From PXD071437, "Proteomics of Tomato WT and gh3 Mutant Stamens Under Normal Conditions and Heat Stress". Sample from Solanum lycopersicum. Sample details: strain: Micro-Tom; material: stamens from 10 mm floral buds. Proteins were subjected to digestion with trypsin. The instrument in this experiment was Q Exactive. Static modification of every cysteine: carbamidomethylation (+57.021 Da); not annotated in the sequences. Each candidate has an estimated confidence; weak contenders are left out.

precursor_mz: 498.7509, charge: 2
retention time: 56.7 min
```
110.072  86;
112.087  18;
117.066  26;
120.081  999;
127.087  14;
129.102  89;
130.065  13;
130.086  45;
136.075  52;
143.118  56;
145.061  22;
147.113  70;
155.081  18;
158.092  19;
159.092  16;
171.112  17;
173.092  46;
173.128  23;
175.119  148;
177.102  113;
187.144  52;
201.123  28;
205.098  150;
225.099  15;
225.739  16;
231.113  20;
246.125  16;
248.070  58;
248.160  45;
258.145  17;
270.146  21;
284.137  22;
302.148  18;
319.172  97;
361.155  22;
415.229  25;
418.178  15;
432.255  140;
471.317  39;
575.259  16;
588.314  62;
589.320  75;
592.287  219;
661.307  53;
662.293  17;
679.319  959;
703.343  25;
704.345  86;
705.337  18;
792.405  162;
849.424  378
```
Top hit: FGISCLGSR [0.99]
Molecular formula: C42H69N13O13S; Calculated monoisotopic mass: 995.4859 Da; Precursor mass error: +1.4 ppm; Bonds covered: 7 of 8; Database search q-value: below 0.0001; Taxon: Solanum lycopersicum; Order taken from the database: G7-S8
Interpreted peaks:
112.09  imm(R-NH3)
117.07  int GS-CO
120.08  imm(F)
143.12  int GI-CO
145.06  int GS
158.09  y1-NH3
171.11  int GI
173.13  int IS-CO
175.12  y1
177.10  a2
201.12  int IS
205.10  b2
248.07  int SC
258.15  int GIS
302.15  y3-NH3
319.17  y3
361.16  int ISC
415.23  y4-NH3
418.18  int GISC
432.26  y4
575.26  y5-NH3
592.29  y5
661.31  y6-H2O
662.29  y6-NH3
679.32  y6
792.41  y7
849.42  y8